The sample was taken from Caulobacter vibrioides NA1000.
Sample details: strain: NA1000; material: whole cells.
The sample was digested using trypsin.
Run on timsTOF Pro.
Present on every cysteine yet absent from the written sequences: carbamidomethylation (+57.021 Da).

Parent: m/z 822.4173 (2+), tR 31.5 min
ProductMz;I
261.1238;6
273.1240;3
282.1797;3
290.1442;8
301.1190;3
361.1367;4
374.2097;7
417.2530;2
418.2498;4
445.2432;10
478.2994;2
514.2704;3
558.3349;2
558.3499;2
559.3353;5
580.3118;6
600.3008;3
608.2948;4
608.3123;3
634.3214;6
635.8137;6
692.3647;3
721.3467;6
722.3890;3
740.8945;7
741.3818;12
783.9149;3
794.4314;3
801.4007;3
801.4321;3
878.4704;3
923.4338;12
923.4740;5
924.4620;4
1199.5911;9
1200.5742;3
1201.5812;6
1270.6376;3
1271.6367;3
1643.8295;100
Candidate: YPLAYITTSTKDDR, probability 99%
Modified residues: none; Formula: C73H114N18O25; Monoisotopic mass: 1642.8203 Da; Error: -0.1 ppm; Matched intensity: 75%; Cleavages seen: 9 of 13; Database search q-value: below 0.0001; Protein: Prolyl endopeptidase family (CCNA_03801, A0A0H3CCK4); Observed mass: 1642.820 Da
Marked peaks:
ion	m/z
y2	290.1442
y5	634.3214
y6	721.3467
y8	923.4338
y10	1199.5911
y10(2+)	600.3008
y11	1270.6376
y11(2+)	635.8137
y12(2+)	692.3647
y13(2+)	740.8945
b2	261.1238
b3	374.2097
b4	445.2432
b5	608.3123
b8	923.4740
y2-NH3	273.1240
a4	417.2530
a5	580.3118
parent	1643.8295
internal PLA	282.1797
y11 iso1	1271.6367